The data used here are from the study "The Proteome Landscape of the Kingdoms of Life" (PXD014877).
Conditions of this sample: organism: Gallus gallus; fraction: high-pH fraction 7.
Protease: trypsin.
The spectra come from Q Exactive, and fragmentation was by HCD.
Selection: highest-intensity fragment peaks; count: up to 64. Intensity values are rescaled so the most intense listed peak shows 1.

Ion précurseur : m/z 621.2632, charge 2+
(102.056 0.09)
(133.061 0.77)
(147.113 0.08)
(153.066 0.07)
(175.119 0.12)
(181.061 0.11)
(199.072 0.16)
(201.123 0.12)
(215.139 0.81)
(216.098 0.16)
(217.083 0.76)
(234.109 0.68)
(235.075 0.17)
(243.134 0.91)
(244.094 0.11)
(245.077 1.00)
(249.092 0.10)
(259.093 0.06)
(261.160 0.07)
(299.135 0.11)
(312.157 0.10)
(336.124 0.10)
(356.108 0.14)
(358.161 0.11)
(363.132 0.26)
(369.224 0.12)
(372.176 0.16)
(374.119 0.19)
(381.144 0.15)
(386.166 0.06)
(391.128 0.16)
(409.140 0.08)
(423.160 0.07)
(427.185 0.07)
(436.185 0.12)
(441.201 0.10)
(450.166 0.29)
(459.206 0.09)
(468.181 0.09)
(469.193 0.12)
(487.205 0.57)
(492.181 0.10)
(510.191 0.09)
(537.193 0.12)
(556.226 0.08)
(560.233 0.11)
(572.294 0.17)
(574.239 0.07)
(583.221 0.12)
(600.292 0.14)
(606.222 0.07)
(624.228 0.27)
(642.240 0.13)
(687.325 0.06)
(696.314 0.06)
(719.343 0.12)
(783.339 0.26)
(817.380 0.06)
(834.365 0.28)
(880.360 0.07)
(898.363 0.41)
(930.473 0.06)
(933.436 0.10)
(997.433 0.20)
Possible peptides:
1. LEEDISSSM[+15.9949]TN: 99%
Modifications: oxidation on M9 | Precursor mass error: -0.9 ppm | Intensity explained: 69% | Backbone bonds with an ion: 9 of 10 | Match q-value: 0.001 | Observed mass: 1240.512 Da | Peptide ends: one end was not made by the enzyme | Order taken from the database: L1-E2
Assignments:
(102.056 0.09) <Imm-E>
(133.061 0.77) <y1>
(147.113 0.08) <unassigned>
(153.066 0.07) <unassigned>
(175.119 0.12) <unassigned>
(181.061 0.11) <unassigned>
(199.072 0.16) <unassigned>
(201.123 0.12) <internal IS>
(215.139 0.81) <a2>
(216.098 0.16) <y2-H2O>
(217.083 0.76) <y2-NH3>
(234.109 0.68) <y2>
(235.075 0.17) <internal SM[+15.9949]>
(243.134 0.91) <b2>
(244.094 0.11) <unassigned>
(245.077 1.00) <internal ED>
(249.092 0.10) <internal M[+15.9949]T>
(259.093 0.06) <internal EE>
(261.160 0.07) <unassigned>
(299.135 0.11) <unassigned>
(312.157 0.10) <unassigned>
(336.124 0.10) <internal SM[+15.9949]T>
(356.108 0.14) <internal EED-H2O>
(358.161 0.11) <internal EDI>
(363.132 0.26) <y3-H2O>
(369.224 0.12) <unassigned>
(372.176 0.16) <b3>
(374.119 0.19) <internal EED>
(381.144 0.15) <y3>
(386.166 0.06) <unassigned>
(391.128 0.16) <unassigned>
(409.140 0.08) <internal SSSM[+15.9949]>
(423.160 0.07) <unassigned>
(427.185 0.07) <unassigned>
(436.185 0.12) <unassigned>
(441.201 0.10) <unassigned>
(450.166 0.29) <y4-H2O>
(459.206 0.09) <a4>
(468.181 0.09) <y4>
(469.193 0.12) <b4-H2O>
(487.205 0.57) <b4>
(492.181 0.10) <unassigned>
(510.191 0.09) <unassigned>
(537.193 0.12) <y5-H2O>
(556.226 0.08) <unassigned>
(560.233 0.11) <unassigned>
(572.294 0.17) <a5>
(574.239 0.07) <unassigned>
(583.221 0.12) <unassigned>
(600.292 0.14) <b5>
(606.222 0.07) <unassigned>
(624.228 0.27) <y6-H2O>
(642.240 0.13) <y6>
(687.325 0.06) <b6>
(696.314 0.06) <unassigned>
(719.343 0.12) <unassigned>
(783.339 0.26) <unassigned>
(817.380 0.06) <unassigned>
(834.365 0.28) <unassigned>
(880.360 0.07) <unassigned>
(898.363 0.41) <unassigned>
(930.473 0.06) <unassigned>
(933.436 0.10) <unassigned>
(997.433 0.20) <unassigned>